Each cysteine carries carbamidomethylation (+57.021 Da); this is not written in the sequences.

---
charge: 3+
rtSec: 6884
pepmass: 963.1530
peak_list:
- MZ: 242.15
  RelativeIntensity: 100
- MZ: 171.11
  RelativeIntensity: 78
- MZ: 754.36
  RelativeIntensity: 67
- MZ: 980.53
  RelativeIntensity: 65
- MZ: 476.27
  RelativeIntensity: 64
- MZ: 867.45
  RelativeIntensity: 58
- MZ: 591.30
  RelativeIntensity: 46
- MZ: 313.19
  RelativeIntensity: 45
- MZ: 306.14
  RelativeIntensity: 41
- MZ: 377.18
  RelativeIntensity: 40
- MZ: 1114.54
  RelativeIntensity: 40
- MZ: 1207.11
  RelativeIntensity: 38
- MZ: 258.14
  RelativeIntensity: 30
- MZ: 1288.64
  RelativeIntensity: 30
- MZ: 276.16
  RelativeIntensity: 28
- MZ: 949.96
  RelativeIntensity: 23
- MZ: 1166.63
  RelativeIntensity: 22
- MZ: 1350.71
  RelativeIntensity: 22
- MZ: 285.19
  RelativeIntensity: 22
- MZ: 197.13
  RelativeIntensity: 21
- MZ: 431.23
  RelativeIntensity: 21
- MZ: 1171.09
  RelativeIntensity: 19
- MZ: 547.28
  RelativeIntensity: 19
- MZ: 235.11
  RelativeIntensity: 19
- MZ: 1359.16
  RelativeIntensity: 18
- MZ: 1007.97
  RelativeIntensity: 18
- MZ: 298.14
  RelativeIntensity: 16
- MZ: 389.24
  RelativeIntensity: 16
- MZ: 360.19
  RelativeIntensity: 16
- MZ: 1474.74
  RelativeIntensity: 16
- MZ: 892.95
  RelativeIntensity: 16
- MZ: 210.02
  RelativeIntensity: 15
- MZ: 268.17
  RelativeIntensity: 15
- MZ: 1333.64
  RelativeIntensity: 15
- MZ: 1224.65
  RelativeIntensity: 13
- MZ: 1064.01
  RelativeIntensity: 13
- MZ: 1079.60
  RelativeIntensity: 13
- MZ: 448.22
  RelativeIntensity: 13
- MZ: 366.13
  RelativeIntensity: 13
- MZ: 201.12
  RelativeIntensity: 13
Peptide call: AVAAYALTLDDRDSMQSVILYDSLEK (confidence 99%)
Molecular formula: C126H203N31O44S
Intensity explained: 76%
Backbone bonds with an ion: 16 of 25
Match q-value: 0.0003
Stretches of unproven order: A1-V2, Y5-A6, L9-D10, D11-Q16, E25-K26
Matched peaks:
b_2	171.11
internal SL	201.12
internal AY	235.11
b_3	242.15
y_2-H2O	258.14
y_2	276.16
a_4	285.19
internal AAY	306.14
b_4	313.19
internal YDS	366.13
internal AAYA	377.18
y_3	389.24
y_4	476.27
b_6	547.28
y_5	591.30
y_6	754.36
y_7	867.45
y_16++	949.96
y_8	980.53
y_18++	1064.01
y_9	1079.60
y_19++	1114.54
y_10	1166.63
y_20++	1171.09
y_24++	1359.16

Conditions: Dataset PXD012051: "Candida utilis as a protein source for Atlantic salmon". Species of origin: Salmo salar. Sample conditions: material: blood plasma. Protease: trypsin. Analysis was carried out on Q Exactive.